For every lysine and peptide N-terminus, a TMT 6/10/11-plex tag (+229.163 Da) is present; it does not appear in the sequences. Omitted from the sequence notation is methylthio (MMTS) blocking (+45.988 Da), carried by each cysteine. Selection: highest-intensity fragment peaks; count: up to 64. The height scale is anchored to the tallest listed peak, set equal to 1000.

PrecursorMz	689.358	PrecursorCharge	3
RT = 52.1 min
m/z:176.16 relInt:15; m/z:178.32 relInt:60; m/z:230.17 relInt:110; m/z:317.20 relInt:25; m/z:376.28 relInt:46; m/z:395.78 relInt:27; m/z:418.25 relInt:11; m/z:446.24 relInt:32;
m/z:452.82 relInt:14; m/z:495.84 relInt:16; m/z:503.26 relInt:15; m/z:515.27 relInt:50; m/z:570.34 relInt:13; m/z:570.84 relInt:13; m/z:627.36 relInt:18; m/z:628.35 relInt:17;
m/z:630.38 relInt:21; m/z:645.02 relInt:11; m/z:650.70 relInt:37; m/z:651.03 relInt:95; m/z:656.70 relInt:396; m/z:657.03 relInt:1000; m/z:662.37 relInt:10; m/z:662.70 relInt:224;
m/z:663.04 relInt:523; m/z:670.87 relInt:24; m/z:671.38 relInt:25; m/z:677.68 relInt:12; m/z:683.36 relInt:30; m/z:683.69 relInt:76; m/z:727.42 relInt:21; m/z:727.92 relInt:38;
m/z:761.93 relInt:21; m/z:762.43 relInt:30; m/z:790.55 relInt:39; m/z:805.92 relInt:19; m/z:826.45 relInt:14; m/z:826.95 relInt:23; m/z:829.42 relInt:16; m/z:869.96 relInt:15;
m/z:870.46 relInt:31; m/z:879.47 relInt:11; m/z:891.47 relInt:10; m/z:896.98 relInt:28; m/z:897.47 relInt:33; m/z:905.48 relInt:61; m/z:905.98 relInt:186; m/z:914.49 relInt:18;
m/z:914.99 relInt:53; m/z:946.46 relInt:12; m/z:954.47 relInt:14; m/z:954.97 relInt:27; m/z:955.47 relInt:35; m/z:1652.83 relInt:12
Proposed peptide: SES[Phospho]LSNCSIGKK
Posterior probability: 0.99
Mods: phosphorylation on S3; Chemical formula: C75[13C]12H152N18[15N]3O29PS2; Monoisotopic mass: 2065.0557 Da; Matched intensity: 30%; Neutral mass: 2065.052 Da
Annotation: 376.28 -> y(1); 790.55 -> y(3); 395.78 -> y(3)^2; 495.84 -> y(5)^2; 570.34 -> y(6)^2; 627.36 -> y(7)^2; 670.87 -> y(8)^2; 727.42 -> y(9)^2; 317.20 -> b(1); 446.24 -> b(2); 662.37 -> y(8)-NH3^2; 761.93 -> y(10)-H3PO4^2; 826.45 -> y(11)-H3PO4^2; 515.27 -> b(3)-H3PO4; 628.35 -> b(4)-H3PO4; 829.42 -> b(6)-H3PO4; 418.25 -> a(2); 656.70 -> prec-H3PO4^3; 683.36 -> prec-H2O^3; 683.69 -> prec-NH3^3; 230.17 -> intact tag; 570.84 -> y(6)^2+i; 671.38 -> y(8)^2+i; 762.43 -> y(10)-H3PO4^2+i; 826.95 -> y(11)-H3PO4^2+i

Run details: Origin (species): Mus musculus. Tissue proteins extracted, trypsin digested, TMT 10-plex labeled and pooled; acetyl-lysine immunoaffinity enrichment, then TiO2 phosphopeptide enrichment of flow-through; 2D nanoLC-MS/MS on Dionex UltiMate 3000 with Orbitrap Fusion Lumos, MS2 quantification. Experimental condition: strain: C57BL/6J; material: quadriceps muscle; extract: TiO2 phosphopeptide enrichment (acetyl-lysine flow-through); sex: female; mixed groups: young, aged, aged + Corylin, pooled reference. For digestion, trypsin was used. Measurements were performed with Orbitrap Fusion Lumos as the instrument.